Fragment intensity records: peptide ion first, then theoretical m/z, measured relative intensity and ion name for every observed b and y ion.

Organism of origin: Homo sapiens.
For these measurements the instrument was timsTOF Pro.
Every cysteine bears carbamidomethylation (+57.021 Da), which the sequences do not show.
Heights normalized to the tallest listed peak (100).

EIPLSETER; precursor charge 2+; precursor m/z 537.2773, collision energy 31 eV
621.28;100 "y5"
831.42;82 "y7"
734.37;61 "y6"
534.25;44 "y4"
405.21;24 "y3"
944.50;16 "y8"

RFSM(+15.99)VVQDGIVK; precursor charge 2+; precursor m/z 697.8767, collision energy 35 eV
246.18;100 "y2"
538.24;99 "b4"
979.47;76 "b8"
1149.57;74 "b10"
758.44;71 "y7"
736.38;48 "b6"
1248.64;46 "b11"
1036.49;17 "b9"

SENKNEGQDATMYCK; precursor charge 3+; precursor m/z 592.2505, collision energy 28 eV
888.36;100 "y7"
702.31;61 "b6"
444.20;44 "b8++"
470.21;40 "y3"
887.39;35 "b8"
773.33;28 "y6"
702.29;26 "y5"
459.22;23 "b4"
759.33;22 "b7"
1002.41;20 "b9"
1073.44;18 "y9"
601.25;18 "y4"
1202.48;18 "y10"
573.26;15 "b5"

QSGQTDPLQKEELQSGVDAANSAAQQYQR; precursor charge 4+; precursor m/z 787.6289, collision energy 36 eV
466.24;100 "y3"
793.40;93 "y6"
722.36;79 "y5"
835.41;71 "b15++"
827.39;68 "b8"
1065.51;68 "y9"
863.92;61 "b16++"
1006.48;55 "b19++"
594.30;51 "y4"
864.43;49 "y7"
951.46;42 "y8"
955.45;36 "b9"

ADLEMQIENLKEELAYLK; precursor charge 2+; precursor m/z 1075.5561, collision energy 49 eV
429.20;100 "b4"
494.30;84 "y4"
300.16;81 "b3"
607.38;57 "y5"
736.42;52 "y6"
993.56;47 "y8"
423.26;46 "y3"
1220.69;43 "y10"
1349.73;40 "y11"
560.24;35 "b5"
688.30;24 "b6"

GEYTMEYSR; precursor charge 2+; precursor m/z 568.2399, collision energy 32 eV
554.26;100 "y4"
685.30;82 "y5"
786.35;73 "y6"
425.21;52 "y3"
451.18;42 "b4"
711.27;33 "b6"
949.41;27 "y7"
262.15;24 "y2"

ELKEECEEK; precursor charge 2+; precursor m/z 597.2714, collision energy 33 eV
823.31;100 "y6"
500.27;74 "b4"
565.23;73 "y4"
629.31;68 "b5"
951.41;61 "y7"
694.27;56 "y5"
789.34;56 "b6"
1064.49;11 "y8"

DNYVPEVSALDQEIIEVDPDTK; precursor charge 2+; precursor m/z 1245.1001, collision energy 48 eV
803.38;100 "y7"
230.08;87 "b2"
589.26;68 "b5"
492.21;65 "b4"
916.46;61 "y8"
904.40;57 "b8"
575.27;56 "y5"
460.24;52 "y4"
393.14;45 "b3"
975.44;35 "b9"
1203.55;33 "b11"
817.37;28 "b7"
1573.74;20 "b14"

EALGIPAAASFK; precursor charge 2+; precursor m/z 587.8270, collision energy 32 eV
691.38;100 "y7"
861.48;59 "y9"
371.19;35 "b4"
201.09;29 "b2"
594.32;26 "y6"
523.29;24 "y5"
1045.60;20 "y11"
804.46;19 "y8"
452.25;15 "y4"
381.21;13 "y3"
314.17;12 "b3"
484.28;10 "b5"
881.47;7 "b10"
974.57;5 "y10"

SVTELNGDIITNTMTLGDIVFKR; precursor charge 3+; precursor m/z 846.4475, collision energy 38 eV
697.88;100 "y12++"
947.51;91 "y17++"
861.48;81 "y15++"
1048.61;79 "y9"
1061.07;71 "y19++"
777.46;67 "y6"
816.37;64 "b8"
701.35;62 "b7"
1004.53;61 "y18++"
417.20;59 "b4"
662.43;57 "y5"
1125.59;56 "y20++"
947.57;44 "y8"
1176.12;29 "y21++"
549.35;14 "y4"

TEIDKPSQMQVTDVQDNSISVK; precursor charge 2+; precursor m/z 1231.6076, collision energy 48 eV
446.30;100 "y4"
459.21;93 "b4"
647.37;81 "y6"
1158.55;64 "b10"
762.40;60 "y7"
899.45;59 "b8"
1205.60;59 "y11"
890.46;29 "y8"

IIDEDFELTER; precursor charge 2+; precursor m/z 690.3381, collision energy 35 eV
1153.50;100 "y9"
647.34;68 "y5"
794.40;40 "y6"
304.16;36 "y2"
1038.47;36 "y8"
909.43;29 "y7"
342.20;28 "b3"
518.29;28 "y4"
1266.58;27 "y10"
405.21;21 "y3"
471.24;20 "b4"
586.27;16 "b5"
733.34;14 "b6"

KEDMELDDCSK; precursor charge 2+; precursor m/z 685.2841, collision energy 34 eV
394.18;100 "y3"
737.31;97 "y6"
866.36;83 "y7"
624.23;59 "y5"
1112.42;53 "y9"
509.20;44 "y4"
373.17;39 "b3"
746.34;38 "b6"
997.40;36 "y8"
1223.46;36 "b10"
1241.47;25 "y10"
1136.42;23 "b9"
976.39;10 "b8"
861.37;4 "b7"